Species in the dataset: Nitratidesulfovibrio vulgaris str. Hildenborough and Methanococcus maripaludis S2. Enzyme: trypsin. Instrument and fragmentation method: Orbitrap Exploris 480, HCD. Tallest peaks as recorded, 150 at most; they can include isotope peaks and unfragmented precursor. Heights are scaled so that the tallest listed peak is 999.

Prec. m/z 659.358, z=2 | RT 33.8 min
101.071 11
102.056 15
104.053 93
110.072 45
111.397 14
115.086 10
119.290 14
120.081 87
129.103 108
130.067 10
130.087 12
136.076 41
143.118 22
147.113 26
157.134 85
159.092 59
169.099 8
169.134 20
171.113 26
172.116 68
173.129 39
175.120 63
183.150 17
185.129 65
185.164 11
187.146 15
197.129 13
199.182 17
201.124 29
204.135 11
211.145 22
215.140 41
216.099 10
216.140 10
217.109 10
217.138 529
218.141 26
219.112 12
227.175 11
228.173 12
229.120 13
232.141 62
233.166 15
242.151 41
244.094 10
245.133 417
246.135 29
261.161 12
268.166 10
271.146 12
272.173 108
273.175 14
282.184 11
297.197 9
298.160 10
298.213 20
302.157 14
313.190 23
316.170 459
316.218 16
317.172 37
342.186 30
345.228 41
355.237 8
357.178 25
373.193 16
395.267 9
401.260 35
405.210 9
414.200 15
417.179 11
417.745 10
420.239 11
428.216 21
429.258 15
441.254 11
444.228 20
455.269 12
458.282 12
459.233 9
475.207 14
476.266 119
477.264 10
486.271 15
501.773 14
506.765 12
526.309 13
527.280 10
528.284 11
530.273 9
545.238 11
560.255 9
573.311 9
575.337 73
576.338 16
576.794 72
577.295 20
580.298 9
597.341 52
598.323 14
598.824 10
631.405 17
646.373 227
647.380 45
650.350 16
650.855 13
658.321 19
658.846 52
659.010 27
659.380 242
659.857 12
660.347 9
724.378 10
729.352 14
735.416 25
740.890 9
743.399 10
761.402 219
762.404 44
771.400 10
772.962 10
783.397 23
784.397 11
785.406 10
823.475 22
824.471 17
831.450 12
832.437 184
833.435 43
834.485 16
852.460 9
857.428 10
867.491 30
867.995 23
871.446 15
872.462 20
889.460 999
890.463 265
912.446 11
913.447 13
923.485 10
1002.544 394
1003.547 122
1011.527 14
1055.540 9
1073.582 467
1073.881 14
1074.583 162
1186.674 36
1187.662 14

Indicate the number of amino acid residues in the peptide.
Number of residues: 13.

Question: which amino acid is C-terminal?
Arginine, R.

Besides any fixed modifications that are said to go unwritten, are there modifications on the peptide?
Nope.

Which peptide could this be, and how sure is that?
* MLALGADAVMIGR: 99%

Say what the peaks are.
imm. M 104.053
int LG-CO 143.118
int LA-CO 157.134
int LG 171.113
y1 175.120
int LA 185.129
a2 217.138
a2 M+1 218.141
y2 232.141
int ALG 242.151
int GAD 244.094
b2 245.133
b2 M+1 246.135
b3-H2O 298.160
int LAL 298.213
int AVM 302.157
int ALGA 313.190
b3 316.170
b3 M+1 317.172
y3 345.228
int LALG 355.237
int LGAD 357.178
a4 401.260
int DAVM 417.179
b4 429.258
a5 458.282
y4 476.266
b5 486.271
y10++ 501.773
y11-H2O++ 528.284
y5 575.337
y5 M+1 576.338
y6 646.373
y6 M+1 647.380
p-H2O++ 650.350
p-H2O++ M+1 650.855
y7 761.402
y7 M+1 762.404
y8 832.437
y8 M+1 833.435
y9-H2O 871.446
y9 889.460
y9 M+1 890.463
y10 1002.544
y10 M+1 1003.547
y11 1073.582
y11 M+1 1074.583
y12 1186.674

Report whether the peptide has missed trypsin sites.
No missed cleavages.

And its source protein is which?
Dehydrogenase, FMN-dependent family (DVU_2784, Q727S1, Nitratidesulfovibrio vulgaris), residues 280 to 292.

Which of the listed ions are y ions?
y1, y2, y3, y4, y5, y6, y7, y8, y9, y10, y11 and y12.

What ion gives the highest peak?
The ion y9 gives the peak at m/z 889.460; it corresponds to the last 9 residues (GADAVMIGR), charge 1+.